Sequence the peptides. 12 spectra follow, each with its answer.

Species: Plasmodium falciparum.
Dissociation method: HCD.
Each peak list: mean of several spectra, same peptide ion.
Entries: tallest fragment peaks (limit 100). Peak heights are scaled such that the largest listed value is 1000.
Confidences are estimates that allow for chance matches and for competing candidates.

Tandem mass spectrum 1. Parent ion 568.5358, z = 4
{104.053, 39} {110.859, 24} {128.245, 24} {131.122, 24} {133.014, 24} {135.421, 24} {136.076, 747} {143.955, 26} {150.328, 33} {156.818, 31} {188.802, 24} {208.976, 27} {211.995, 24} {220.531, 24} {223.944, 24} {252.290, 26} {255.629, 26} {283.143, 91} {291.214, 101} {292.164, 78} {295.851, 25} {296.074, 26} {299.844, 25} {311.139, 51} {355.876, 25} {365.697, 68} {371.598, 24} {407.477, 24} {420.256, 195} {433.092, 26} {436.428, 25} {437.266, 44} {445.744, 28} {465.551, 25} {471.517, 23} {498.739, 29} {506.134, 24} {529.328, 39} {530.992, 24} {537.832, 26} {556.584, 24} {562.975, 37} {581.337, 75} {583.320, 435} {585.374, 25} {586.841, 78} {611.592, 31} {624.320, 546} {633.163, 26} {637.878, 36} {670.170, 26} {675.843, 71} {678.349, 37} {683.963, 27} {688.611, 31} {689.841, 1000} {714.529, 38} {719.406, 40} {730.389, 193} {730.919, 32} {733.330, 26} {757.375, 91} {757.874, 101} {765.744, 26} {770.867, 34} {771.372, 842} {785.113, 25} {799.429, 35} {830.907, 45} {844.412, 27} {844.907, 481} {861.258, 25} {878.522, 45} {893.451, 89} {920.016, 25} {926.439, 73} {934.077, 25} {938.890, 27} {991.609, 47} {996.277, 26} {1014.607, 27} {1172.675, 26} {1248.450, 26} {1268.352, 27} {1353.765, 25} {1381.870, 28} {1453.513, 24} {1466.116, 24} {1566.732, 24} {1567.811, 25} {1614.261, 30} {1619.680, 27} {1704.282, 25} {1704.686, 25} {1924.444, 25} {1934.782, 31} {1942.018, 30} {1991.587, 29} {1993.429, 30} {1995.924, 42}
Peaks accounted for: y1 +K(itraq4) at 291.214 | y2 +E at 420.256 | y3 +Y at 583.320 | y3++ at 292.164 | y4 +F at 730.389 | y4++ at 365.697 | y5 +Y at 893.451 | b6++ at 445.744 | b9++ +EDL at 624.320 | b10++ +M at 689.841 | b11++ +Y at 771.372 | b12++ +F at 844.907 | b13++ +Y at 926.439 | int YF-CO at 283.143 | int YF at 311.139 | imm M at 104.053 | imm Y at 136.076
Rank 1: (itraq4)-GSAEEK(itraq4)EDLMYFYEK(itraq4)
Estimated probability: 0.99
Share of listed intensity explained: 66%

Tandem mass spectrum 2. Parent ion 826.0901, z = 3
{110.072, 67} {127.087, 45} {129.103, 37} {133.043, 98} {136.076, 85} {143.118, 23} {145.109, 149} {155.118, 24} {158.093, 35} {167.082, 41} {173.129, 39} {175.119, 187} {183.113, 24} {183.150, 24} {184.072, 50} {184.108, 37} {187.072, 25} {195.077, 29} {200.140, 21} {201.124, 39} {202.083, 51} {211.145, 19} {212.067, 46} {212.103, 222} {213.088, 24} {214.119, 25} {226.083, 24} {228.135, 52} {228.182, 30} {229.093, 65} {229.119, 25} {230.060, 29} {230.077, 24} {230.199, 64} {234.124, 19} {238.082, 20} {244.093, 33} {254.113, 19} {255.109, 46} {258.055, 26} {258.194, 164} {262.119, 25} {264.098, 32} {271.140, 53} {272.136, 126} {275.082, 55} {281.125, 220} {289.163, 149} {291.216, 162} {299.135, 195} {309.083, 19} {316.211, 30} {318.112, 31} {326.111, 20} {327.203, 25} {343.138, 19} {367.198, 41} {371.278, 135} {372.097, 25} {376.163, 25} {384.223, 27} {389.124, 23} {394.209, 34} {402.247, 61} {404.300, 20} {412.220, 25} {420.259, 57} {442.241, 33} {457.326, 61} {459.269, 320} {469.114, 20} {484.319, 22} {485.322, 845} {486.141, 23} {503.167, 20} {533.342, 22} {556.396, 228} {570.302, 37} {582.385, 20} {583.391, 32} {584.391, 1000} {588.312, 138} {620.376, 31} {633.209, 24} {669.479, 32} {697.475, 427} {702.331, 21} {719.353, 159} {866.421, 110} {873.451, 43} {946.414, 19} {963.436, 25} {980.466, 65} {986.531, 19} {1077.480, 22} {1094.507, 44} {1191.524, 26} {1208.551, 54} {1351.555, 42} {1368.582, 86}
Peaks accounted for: y1 +R at 175.119 | y2 +N at 289.163 | y3 +I at 402.247 | y4 +G at 459.269 | y5 +E at 588.312 | y6 +M at 719.353 | y7 +F at 866.421 | y8 +N at 980.466 | y9 +N at 1094.507 | y10 +N at 1208.551 | y11 +C(cam) at 1368.582 | b1 +(itraq4)-L at 258.194 | b2 +I at 371.278 | b3 +N at 485.322 | b4 +V at 584.391 | b5 +L at 697.475 | y1-NH3 at 158.093 | y2-NH3 at 272.136 | y4-NH3 at 442.241 | y5-H2O at 570.302 | y6-NH3 at 702.331 | y8-NH3 at 963.436 | y9-NH3 at 1077.480 | y10-NH3 at 1191.524 | y11-NH3 at 1351.555 | a1 at 230.199 | a3 at 457.326 | a4 at 556.396 | a5 at 669.479 | int SI-CO at 173.129 | int SI-H2O at 183.113 | int LP-CO at 183.150 | int NS-H2O at 184.072 | int PN-CO at 184.108 | int EG at 187.072 | int IN-CO at 200.140 | int SI at 201.124 | int NS at 202.083 | int LP at 211.145 | int PN at 212.103 | int NV at 214.119 | int IN at 228.135 | int NN at 229.093 | int NF-CO at 234.124 | int NF at 262.119 | int C(cam)N at 275.082 | int PNS-H2O at 281.125 | int PNS at 299.135 | int MEG at 318.112 | int INV at 327.203 | int NNN at 343.138 | int NNF at 376.163 | int C(cam)NN at 389.124 | int LPNS at 412.220 | int C(cam)NNN at 503.167 | imm C(cam) at 133.043 | intact tag at 145.109
Rank 1: (itraq4)-LINVLPNSIC(cam)NNNFMEGINR
Estimated probability: 0.99
Share of listed intensity explained: 81%

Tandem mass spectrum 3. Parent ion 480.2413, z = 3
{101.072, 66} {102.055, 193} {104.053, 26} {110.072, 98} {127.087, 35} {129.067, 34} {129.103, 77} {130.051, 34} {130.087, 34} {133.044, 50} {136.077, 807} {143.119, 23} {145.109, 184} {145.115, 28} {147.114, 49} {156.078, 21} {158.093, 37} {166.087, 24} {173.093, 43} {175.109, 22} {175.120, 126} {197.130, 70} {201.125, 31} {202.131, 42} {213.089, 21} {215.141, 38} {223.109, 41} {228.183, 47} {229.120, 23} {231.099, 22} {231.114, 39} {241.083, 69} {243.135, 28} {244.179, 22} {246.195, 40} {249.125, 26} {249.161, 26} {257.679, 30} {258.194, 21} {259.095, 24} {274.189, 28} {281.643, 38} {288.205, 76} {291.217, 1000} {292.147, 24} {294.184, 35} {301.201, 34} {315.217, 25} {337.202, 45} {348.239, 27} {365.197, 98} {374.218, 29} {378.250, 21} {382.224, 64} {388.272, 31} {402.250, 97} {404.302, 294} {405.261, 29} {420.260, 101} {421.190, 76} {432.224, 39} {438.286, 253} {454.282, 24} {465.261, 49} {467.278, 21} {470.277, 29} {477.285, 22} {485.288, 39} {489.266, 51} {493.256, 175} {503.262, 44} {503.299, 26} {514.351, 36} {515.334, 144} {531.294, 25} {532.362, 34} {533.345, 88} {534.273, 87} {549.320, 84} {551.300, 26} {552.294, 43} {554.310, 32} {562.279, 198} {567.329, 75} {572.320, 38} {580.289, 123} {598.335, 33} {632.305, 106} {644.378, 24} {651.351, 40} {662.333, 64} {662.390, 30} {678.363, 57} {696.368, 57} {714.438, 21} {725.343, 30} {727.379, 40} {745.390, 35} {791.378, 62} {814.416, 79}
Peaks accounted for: y1 +K(itraq4) at 291.217 | y2 +F at 438.286 | y3 +E at 567.329 | y4 +E at 696.368 | b1 +(itraq4)-G at 202.131 | b2 +Y at 365.197 | b3 +Q at 493.256 | b4 +S at 580.289 | y1-NH3 at 274.189 | y3-H2O at 549.320 | y4-H2O at 678.363 | b4-H2O at 562.279 | b5-H2O at 725.343 | a2 at 337.202 | a3 at 465.261 | a4 at 552.294 | int EE-CO at 231.099 | int EE-H2O at 241.083 | int EE at 259.095 | imm Q at 101.072 | imm E at 102.055 | imm Y at 136.077 | intact tag at 145.109
Rank 1: (itraq4)-GYQSYEEFK(itraq4)
Estimated probability: 0.99
Share of listed intensity explained: 51%

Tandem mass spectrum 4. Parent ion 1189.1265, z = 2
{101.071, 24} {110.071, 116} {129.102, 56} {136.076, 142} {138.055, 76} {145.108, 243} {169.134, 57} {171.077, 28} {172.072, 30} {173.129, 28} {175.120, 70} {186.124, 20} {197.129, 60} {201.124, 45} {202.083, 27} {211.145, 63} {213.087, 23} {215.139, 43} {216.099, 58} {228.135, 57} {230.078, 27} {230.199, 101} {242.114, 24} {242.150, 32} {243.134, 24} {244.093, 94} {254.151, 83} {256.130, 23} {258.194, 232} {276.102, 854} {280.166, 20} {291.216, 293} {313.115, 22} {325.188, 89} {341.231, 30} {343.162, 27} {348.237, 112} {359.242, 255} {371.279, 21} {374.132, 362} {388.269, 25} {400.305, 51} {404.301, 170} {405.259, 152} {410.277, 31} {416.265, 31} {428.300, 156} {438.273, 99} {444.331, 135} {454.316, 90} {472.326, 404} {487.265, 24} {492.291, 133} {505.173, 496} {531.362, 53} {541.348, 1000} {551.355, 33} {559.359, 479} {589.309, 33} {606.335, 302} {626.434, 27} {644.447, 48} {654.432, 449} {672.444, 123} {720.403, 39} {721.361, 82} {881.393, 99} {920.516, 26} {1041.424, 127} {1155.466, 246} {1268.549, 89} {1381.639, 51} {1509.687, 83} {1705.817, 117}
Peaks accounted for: y1 +K(itraq4) at 291.216 | y2 +G at 348.237 | y3 +G at 405.259 | y4 +S at 492.291 | y5 +N at 606.335 | y6 +D at 721.361 | y7 +C(cam) at 881.393 | y8 +C(cam) at 1041.424 | y9 +N at 1155.466 | y10 +I at 1268.549 | y11 +L at 1381.639 | y13 +GA at 1509.687 | y15 +PV at 1705.817 | b1 +(itraq4)-I at 258.194 | b2 +T at 359.242 | b3 +L at 472.326 | b4 +S at 559.359 | b5 +L at 672.444 | y5-NH3 at 589.309 | b2-H2O at 341.231 | b3-H2O at 454.316 | b4-H2O at 541.348 | b5-H2O at 654.432 | a1 at 230.199 | a3 at 444.331 | a4 at 531.362 | a5 at 644.447 | int PV-CO at 169.134 | int LS-CO at 173.129 | int PV at 197.129 | int LS at 201.124 | int NS at 202.083 | int LP at 211.145 | int TL at 215.139 | int IN at 228.135 | int DN at 230.078 | int GAL at 242.150 | int PVG at 254.151 | int PVGA at 325.188 | int DNSG at 374.132 | int PVGAL at 438.273 | int PVGALI at 551.355 | intact tag at 145.108
Rank 1: (itraq4)-ITLSLPVGALINC(cam)C(cam)DNSGGK(itraq4)
Estimated probability: 0.99
Share of listed intensity explained: 70%

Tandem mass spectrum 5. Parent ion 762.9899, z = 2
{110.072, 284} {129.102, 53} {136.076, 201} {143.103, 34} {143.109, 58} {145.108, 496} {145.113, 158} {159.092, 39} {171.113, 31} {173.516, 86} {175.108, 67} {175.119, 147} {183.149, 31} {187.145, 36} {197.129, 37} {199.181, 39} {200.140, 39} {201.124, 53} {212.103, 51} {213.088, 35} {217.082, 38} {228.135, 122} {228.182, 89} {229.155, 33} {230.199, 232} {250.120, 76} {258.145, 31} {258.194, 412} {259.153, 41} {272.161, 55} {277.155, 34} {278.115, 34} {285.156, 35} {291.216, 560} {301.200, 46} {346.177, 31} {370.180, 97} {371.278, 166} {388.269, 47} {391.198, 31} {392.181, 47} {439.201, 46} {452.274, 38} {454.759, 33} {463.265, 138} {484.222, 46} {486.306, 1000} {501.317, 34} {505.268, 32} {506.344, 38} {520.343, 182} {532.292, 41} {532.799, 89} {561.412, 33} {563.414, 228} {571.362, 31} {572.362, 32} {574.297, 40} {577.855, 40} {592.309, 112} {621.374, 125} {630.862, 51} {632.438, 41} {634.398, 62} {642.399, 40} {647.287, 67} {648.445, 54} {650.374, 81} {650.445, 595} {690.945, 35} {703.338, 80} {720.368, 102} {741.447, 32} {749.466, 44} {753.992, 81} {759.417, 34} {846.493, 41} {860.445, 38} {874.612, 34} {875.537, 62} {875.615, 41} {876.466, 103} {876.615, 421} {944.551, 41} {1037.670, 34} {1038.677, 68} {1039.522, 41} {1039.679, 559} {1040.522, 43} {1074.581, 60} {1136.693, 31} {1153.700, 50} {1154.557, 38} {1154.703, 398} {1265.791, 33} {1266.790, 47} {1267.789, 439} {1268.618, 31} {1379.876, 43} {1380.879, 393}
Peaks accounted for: y1 +K(itraq4) at 291.216 | y2 +K(itraq4) at 563.414 | y3 +S at 650.445 | y5 +LL at 876.615 | y6 +Y at 1039.679 | y6++ at 520.343 | y7 +D at 1154.703 | y7++ at 577.855 | y8 +I at 1267.789 | y8++ at 634.398 | b1 +(itraq4)-I at 258.194 | b2 +I at 371.278 | b3 +D at 486.306 | b6 +YLL at 875.537 | y3-H2O at 632.438 | y7-H2O at 1136.693 | b7-H2O at 944.551 | a1 at 230.199 | precursor-H2O++ at 753.992 | int LS at 201.124 | int YL at 277.155 | int IDY at 392.181 | int IDYL at 505.268 | imm Y at 136.076 | intact tag at 145.108
Rank 1: (itraq4)-IIDYLLSK(itraq4)K(itraq4)
Estimated probability: 0.99
Share of listed intensity explained: 58%

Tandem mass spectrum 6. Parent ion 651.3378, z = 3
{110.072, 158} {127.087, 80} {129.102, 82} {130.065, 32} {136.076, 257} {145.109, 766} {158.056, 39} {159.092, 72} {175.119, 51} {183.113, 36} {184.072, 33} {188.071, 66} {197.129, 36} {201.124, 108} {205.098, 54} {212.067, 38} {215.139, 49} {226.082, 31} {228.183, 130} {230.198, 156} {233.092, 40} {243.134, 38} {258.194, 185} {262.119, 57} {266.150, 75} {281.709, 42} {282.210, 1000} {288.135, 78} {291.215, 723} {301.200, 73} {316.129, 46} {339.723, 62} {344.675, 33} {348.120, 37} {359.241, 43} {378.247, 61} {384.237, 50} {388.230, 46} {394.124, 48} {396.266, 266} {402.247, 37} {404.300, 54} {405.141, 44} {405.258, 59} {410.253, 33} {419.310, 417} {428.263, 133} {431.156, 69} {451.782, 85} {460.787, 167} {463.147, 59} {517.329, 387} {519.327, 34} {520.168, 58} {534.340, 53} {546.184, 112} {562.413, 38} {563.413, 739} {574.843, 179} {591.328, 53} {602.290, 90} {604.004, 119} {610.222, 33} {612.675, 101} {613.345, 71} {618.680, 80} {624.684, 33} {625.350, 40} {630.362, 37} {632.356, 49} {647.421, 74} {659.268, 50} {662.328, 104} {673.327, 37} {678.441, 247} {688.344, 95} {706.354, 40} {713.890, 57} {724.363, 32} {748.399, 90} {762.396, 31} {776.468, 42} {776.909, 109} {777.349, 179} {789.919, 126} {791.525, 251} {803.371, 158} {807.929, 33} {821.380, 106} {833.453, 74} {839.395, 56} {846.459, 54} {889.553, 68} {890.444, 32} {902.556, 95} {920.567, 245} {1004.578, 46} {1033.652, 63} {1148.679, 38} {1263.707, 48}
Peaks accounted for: y1 +K(itraq4) at 291.215 | y2 +K(itraq4) at 563.413 | y2++ at 282.210 | y3 +D at 678.441 | y3++ at 339.723 | y4 +L at 791.525 | y4++ at 396.266 | y5 +E at 920.567 | y5++ at 460.787 | y6 +I at 1033.652 | y6++ at 517.329 | y7 +D at 1148.679 | y7++ at 574.843 | y8 +D at 1263.707 | y8++ at 632.356 | y9++ +Y at 713.890 | b1 +(itraq4)-I at 258.194 | b2 +T at 359.241 | y5-H2O at 902.556 | y5-H2O++ at 451.782 | y10-H3PO4++ at 748.399 | y11-NH3++ at 839.395 | b3-H3PO4 at 428.263 | b4-H3PO4 at 591.328 | b5-H3PO4 at 706.354 | b6-H3PO4 at 821.380 | a1 at 230.198 | precursor-H3PO4+++ at 618.680 | int IE-CO at 215.139 | int IE at 243.134 | int DK(itraq4) at 388.230 | int YDD at 394.124 | int ELDK(itraq4) at 630.362 | imm Y at 136.076 | intact tag at 145.109
Rank 1: (itraq4)-ITS(ph)YDDIELDK(itraq4)K(itraq4)
Estimated probability: 0.98
Share of listed intensity explained: 60%

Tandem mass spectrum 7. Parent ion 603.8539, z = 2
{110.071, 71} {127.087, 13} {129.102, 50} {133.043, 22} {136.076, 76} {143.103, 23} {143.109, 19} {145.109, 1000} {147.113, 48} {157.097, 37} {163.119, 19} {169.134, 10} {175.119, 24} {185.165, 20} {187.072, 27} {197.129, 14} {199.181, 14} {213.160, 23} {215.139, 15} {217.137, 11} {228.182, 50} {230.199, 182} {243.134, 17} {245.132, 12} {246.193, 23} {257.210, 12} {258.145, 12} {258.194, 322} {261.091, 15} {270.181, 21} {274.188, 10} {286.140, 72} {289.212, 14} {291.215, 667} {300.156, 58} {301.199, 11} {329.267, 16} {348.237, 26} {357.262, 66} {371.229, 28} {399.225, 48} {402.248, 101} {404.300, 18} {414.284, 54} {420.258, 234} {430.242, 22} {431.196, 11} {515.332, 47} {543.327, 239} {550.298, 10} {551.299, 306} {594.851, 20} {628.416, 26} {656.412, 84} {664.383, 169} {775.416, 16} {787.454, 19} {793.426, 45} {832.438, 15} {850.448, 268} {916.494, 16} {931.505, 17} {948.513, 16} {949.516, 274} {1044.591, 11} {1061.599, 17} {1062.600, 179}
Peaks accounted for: y1 +K(itraq4) at 291.215 | y2 +E at 420.258 | y3 +M at 551.299 | y4 +I at 664.383 | y5 +E at 793.426 | y6 +G at 850.448 | y7 +V at 949.516 | b1 +(itraq4)-I at 258.194 | b2 +V at 357.262 | b3 +G at 414.284 | b4 +E at 543.327 | b5 +I at 656.412 | b6 +M at 787.454 | b7 +E at 916.494 | y1-NH3 at 274.188 | y2-H2O at 402.248 | y5-H2O at 775.416 | y6-H2O at 832.438 | y7-H2O at 931.505 | a1 at 230.199 | a2 at 329.267 | a4 at 515.332 | a5 at 628.416 | precursor-H2O++ at 594.851 | int VG-CO at 129.102 | int VG at 157.097 | int GE at 187.072 | int EI-CO at 215.139 | int IM-CO at 217.137 | int EI at 243.134 | int IM at 245.132 | int ME at 261.091 | int VGE at 286.140 | int GEI at 300.156 | int VGEI at 399.225 | int GEIM at 431.196 | intact tag at 145.109
Rank 1: (itraq4)-IVGEIMEK(itraq4)
Estimated probability: 0.99
Share of listed intensity explained: 84%
Protein match: Phosphoglycerate kinase (PGK, P27362)

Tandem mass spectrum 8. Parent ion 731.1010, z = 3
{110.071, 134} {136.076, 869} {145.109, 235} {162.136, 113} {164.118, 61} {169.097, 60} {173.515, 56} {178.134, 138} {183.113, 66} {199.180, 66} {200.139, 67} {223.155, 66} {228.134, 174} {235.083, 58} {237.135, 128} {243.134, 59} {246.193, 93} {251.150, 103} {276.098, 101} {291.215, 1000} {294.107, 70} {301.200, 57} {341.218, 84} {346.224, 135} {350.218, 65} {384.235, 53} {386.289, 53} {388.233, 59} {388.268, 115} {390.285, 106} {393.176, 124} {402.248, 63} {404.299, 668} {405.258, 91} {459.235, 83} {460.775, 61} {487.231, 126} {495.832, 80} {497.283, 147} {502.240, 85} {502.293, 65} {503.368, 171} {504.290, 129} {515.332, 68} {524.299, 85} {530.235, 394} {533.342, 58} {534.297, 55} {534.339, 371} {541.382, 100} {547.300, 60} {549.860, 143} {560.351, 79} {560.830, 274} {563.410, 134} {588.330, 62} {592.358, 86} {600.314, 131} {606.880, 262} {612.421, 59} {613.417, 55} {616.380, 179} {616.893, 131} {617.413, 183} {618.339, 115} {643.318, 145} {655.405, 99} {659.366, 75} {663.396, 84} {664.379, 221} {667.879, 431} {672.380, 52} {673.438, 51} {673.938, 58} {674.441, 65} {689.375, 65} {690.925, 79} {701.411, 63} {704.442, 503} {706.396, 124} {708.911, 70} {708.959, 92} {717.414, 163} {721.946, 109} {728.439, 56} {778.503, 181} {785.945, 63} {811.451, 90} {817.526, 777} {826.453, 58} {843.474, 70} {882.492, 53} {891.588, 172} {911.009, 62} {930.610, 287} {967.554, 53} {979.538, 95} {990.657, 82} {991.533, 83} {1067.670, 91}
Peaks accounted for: y1 +K(itraq4) at 291.215 | y2 +L at 404.299 | y3 +E at 533.342 | y4 +M at 664.379 | y5 +F at 811.451 | y6 +A at 882.492 | y7 +P at 979.538 | y8++ +N at 547.300 | y14++ at 911.009 | y15++ +I at 967.554 | b4 at 541.382 | b5 +A at 612.421 | b8++ +VK(itraq4)D at 549.860 | b9++ +N at 606.880 | b10++ +P at 655.405 | b11++ +A at 690.925 | y2-H2O at 386.289 | y3-H2O at 515.332 | int GLAV at 341.218 | intact tag at 145.109
Rank 1: (itraq4)-LIGLAVK(itraq4)DNPAFMELK(itraq4)
Estimated probability: 0.99
Share of listed intensity explained: 25%

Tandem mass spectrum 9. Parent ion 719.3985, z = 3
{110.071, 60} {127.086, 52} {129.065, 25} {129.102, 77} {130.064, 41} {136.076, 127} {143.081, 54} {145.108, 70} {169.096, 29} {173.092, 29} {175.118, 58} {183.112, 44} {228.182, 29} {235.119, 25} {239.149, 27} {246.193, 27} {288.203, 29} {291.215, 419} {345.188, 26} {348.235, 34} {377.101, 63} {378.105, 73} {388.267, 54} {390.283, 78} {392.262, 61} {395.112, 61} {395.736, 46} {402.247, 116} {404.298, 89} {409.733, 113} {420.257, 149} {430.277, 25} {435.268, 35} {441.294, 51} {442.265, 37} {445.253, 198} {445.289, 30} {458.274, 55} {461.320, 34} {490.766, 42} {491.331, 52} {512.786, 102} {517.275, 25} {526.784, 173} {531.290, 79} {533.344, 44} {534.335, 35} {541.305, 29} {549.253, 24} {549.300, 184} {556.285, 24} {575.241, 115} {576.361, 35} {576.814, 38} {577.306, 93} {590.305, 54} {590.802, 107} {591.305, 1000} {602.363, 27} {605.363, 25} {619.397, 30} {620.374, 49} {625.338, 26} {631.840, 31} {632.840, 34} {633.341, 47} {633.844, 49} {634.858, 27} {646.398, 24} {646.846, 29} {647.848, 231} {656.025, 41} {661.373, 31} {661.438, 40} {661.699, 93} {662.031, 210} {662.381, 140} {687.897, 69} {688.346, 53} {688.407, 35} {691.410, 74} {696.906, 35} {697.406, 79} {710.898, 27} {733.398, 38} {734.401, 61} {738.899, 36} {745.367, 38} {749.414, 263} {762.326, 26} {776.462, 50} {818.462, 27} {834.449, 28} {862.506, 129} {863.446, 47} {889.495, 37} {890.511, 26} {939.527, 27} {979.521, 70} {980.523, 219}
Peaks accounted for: y1 +K(itraq4) at 291.215 | y2 +E at 420.257 | y3 +E at 549.300 | y4 +I at 662.381 | y5 +S at 749.414 | y6 +I at 862.506 | b5 at 818.462 | b5++ at 409.733 | b6 +A at 889.495 | b6++ at 445.253 | b7++ +Y at 526.784 | b8++ +E at 591.305 | b9++ +I at 647.848 | y2-H2O at 402.247 | y3-H2O at 531.290 | y9-H2O++ at 625.338 | b11-H2O++ at 738.899 | imm Y at 136.076 | intact tag at 145.108 | b6 M+1 at 890.511
Rank 1: (itraq4)-GTK(itraq4)NEAYEIISIEEK(itraq4)
Estimated probability: 0.99
Share of listed intensity explained: 47%
Protein match: Structural maintenance of chromosomes protein 3 homolog (PFD0685c, Q8I1U7)

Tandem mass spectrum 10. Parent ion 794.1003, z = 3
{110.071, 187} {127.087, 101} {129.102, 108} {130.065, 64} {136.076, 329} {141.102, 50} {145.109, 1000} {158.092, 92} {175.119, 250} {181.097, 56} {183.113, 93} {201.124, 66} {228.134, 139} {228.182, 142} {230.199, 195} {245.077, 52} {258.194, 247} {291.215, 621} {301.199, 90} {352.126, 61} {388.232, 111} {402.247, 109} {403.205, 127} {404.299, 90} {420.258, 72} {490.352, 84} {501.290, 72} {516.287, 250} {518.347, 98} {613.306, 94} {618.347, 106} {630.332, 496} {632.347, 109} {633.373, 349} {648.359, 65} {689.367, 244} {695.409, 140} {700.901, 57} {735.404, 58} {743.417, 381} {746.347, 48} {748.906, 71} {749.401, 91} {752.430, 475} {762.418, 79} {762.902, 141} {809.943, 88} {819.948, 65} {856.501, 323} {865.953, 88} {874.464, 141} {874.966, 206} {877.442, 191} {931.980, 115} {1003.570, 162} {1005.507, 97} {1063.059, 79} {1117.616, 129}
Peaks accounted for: y1 +R at 175.119 | y3 +NN at 403.205 | y4 +L at 516.287 | y5 +N at 630.332 | y6 +L at 743.417 | y7 +L at 856.501 | y8 +F at 1003.570 | y9 +N at 1117.616 | y10++ +K(itraq4) at 695.409 | y11++ +N at 752.430 | y12++ +D at 809.943 | y13++ +E at 874.464 | y14++ +D at 931.980 | y15++ +F at 1005.507 | b1 +(itraq4)-I at 258.194 | b3 +LF at 518.347 | b4 +D at 633.373 | b5 +E at 762.418 | b6 +D at 877.442 | b8++ +NK(itraq4) at 632.347 | b9++ +N at 689.367 | b10++ +F at 762.902 | y1-NH3 at 158.092 | y5-NH3 at 613.306 | y13-NH3++ at 865.953 | a1 at 230.199 | a3 at 490.352 | int LN at 228.134 | int DE at 245.077 | int NK(itraq4)N at 501.290 | int NK(itraq4)NF at 648.359 | intact tag at 145.109 | y13++ M+1 at 874.966
Rank 1: (itraq4)-ILFDEDNK(itraq4)NFLLNLNNR
Estimated probability: 0.99
Share of listed intensity explained: 70%

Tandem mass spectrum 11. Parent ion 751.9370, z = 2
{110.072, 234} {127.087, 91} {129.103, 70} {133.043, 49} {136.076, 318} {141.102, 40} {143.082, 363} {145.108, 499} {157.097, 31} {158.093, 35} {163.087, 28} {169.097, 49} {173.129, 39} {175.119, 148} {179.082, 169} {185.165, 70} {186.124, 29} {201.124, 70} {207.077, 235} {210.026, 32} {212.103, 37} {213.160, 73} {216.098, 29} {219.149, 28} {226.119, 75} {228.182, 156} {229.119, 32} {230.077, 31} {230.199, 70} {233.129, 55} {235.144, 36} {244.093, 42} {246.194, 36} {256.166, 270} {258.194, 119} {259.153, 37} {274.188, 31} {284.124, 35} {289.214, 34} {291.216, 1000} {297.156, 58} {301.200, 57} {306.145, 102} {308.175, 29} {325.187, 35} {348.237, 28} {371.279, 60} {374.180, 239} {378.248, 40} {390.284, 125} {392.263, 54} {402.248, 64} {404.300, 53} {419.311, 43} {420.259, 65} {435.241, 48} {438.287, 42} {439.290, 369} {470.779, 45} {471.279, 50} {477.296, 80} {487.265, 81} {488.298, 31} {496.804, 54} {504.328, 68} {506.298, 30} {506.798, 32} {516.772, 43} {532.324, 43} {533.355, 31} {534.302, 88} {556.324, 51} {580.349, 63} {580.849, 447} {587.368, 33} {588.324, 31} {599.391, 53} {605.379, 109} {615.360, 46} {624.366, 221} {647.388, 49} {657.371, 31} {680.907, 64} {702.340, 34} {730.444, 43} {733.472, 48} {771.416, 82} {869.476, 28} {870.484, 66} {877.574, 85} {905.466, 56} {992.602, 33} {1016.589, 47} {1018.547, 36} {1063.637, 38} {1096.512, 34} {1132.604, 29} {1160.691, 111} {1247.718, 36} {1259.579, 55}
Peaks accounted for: y1 +K(itraq4) at 291.216 | y2 +E at 420.259 | y3 +N at 534.302 | y4 +I at 647.388 | y8 at 1132.604 | b1 +(itraq4)-I at 258.194 | b2 +I at 371.279 | b4 +LD at 599.391 | y1-NH3 at 274.188 | y2-H2O at 402.248 | a1 at 230.199 | intact tag at 145.108
Rank 1: (itraq4)-IILDEQINEK(itraq4)
Estimated probability: 0.99
Share of listed intensity explained: 23%
Protein match: Protein PFC0760c (PFC0760c, O77384)

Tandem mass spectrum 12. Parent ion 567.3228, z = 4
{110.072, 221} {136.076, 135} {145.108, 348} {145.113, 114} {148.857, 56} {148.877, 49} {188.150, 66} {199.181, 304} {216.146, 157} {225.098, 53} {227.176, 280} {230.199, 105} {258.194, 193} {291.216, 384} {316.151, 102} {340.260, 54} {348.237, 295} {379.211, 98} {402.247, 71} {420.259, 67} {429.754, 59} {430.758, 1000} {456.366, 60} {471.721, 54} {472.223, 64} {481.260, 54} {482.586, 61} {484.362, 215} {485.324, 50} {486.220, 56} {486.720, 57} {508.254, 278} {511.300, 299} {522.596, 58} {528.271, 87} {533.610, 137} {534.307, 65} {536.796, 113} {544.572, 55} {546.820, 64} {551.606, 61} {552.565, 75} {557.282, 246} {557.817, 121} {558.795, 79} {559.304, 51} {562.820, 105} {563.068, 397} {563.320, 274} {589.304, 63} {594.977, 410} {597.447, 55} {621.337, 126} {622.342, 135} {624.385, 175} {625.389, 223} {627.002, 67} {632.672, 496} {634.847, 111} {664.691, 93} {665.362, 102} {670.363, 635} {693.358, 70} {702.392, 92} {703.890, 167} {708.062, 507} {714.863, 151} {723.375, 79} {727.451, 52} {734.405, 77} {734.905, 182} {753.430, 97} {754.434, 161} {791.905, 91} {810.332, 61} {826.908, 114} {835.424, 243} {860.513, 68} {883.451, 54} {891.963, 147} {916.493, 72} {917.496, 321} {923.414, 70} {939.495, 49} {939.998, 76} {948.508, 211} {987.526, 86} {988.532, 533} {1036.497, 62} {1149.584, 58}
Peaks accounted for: y1 +K(itraq4) at 291.216 | y2 +E at 420.259 | y5++ +LRN at 402.247 | y6 +G at 860.513 | y6++ at 430.758 | y8++ +PD at 536.796 | y11++ +C(cam)GR at 723.375 | y11+++ at 482.586 | y12++ +H at 791.905 | y12+++ at 528.271 | y13++ +S at 835.424 | y13+++ at 557.282 | y14++ +I at 891.963 | y14+++ at 594.977 | y15++ +L at 948.508 | y15+++ at 632.672 | y16+++ +I at 670.363 | b1 +(itraq4)-I at 258.194 | b3 +IL at 484.362 | b4 +I at 597.447 | b11++ at 703.890 | b16++ at 988.532 | y10-NH3++ at 634.847 | y11-NH3++ at 714.863 | y13-NH3++ at 826.908 | y14-NH3++ at 883.451 | y15-H2O++ at 939.495 | y15-NH3++ at 939.998 | a1 at 230.199 | a3 at 456.366 | precursor-H2O++++ at 562.820 | precursor-NH3++++ at 563.068 | int IL-CO at 199.181 | int SH at 225.098 | int IL at 227.176 | int ILI at 340.260 | imm H at 110.072 | intact tag at 145.108 | precursor-NH3++++ M+1 at 563.320
Rank 1: (itraq4)-IILISHC(cam)GRPDGLRNEK(itraq4)
Estimated probability: 0.99
Share of listed intensity explained: 59%
Protein match: Phosphoglycerate kinase (PGK, P27362)